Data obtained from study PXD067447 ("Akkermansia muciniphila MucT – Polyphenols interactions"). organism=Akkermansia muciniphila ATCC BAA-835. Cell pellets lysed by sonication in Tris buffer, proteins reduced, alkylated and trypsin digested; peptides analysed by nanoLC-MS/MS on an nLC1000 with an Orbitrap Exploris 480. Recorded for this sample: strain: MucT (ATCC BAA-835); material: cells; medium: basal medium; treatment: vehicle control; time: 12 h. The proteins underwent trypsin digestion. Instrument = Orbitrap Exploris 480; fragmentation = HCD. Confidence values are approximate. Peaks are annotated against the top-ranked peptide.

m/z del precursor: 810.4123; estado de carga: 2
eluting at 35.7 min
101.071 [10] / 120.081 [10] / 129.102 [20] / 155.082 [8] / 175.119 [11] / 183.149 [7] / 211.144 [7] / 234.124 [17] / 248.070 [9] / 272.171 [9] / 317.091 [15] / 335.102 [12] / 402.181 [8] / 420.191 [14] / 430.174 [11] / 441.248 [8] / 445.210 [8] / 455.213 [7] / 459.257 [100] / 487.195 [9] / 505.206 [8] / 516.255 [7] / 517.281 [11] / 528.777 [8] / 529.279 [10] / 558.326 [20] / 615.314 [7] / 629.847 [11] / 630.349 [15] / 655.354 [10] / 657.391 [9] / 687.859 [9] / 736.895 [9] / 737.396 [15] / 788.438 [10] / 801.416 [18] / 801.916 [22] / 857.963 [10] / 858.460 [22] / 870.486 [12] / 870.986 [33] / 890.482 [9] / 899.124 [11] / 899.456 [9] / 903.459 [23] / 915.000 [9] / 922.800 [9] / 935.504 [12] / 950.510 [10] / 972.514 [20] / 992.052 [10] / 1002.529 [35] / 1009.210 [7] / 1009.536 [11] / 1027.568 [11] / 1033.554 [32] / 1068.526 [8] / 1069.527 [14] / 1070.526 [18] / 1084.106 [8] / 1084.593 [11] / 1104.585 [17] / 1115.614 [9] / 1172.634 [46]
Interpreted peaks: 459.257 is y4; 558.326 is y5; 657.391 is y6; 788.438 is y7; 903.459 is y8; 1002.529 is y9; 1115.614 is y10; 1172.634 is y11; 248.070 is b3; 335.102 is b4; 505.206 is b6; 129.102 is y1-H2O; 441.248 is y4-H2O; 317.091 is b4-H2O; 430.174 is b5-H2O; 487.195 is b6-H2O; 445.210 is int VDMV; 101.071 is Imm-Q
Peptide call: SGCSIGIVDMVVPSQK, 99%
Monoisotopic mass: 1618.8059 Da; Error: +2.6 ppm; Intensity explained: 39%; Bonds covered: 10 of 15; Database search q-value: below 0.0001; Precursor neutral mass: 1618.810 Da